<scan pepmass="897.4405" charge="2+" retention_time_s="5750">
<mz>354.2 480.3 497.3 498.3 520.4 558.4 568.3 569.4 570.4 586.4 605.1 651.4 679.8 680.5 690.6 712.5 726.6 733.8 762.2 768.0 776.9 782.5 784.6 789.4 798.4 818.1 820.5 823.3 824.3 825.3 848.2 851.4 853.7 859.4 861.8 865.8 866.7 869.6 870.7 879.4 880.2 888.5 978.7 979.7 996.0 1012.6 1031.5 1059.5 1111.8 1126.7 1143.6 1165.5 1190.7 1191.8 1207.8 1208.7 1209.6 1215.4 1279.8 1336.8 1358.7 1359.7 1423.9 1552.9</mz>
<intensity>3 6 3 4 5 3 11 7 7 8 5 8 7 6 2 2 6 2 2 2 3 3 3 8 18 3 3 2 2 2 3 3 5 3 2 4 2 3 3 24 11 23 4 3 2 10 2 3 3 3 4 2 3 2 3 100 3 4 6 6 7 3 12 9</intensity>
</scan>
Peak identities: 354.2 -> b(3)-NH3, 497.3 -> b(5)-H2O, 498.3 -> b(5)-NH3, 520.4 -> y(5), 558.4 -> a(6), 568.3 -> b(6)-H2O, 586.4 -> b(6), 605.1 -> y(11)^2, 651.4 -> y(6), 712.5 -> y(14)^2, 782.5 -> b(8), 798.4 -> y(7), 879.4 -> b(9)-H2O, 880.2 -> b(9)-H2O M+1, 888.5 -> precursor-H2O^2, 1012.6 -> y(9), 1111.8 -> y(10), 1126.7 -> b(11)-NH3, 1143.6 -> b(11), 1190.7 -> y(11)-H2O, 1191.8 -> y(11)-H2O M+1, 1208.7 -> y(11), 1209.6 -> y(11) M+1, 1279.8 -> y(12), 1336.8 -> y(13), 1423.9 -> y(14), 1552.9 -> y(15)
Match: QIESGAPVDVFMSANTK (confidence 99%)
Modifications: none
Elemental formula: C77H124N20O27S
Share of listed intensity explained: 68%
Bonds covered: 10 of 16
Source protein: Molybdenum ABC transporter, periplasmic molybdate-binding protein (modA, A0A0H3K9Z9)
Location: 83-99
Protein's organism: Staphylococcus aureus

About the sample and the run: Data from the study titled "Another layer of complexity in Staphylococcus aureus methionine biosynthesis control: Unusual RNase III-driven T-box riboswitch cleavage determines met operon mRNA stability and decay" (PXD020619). Species of origin: Staphylococcus aureus subsp. aureus str. Newman. The protein sample was treated with trypsin for digestion. Fragmentation was carried out by CID. Fragment m/z values are accurate only to about 0.5.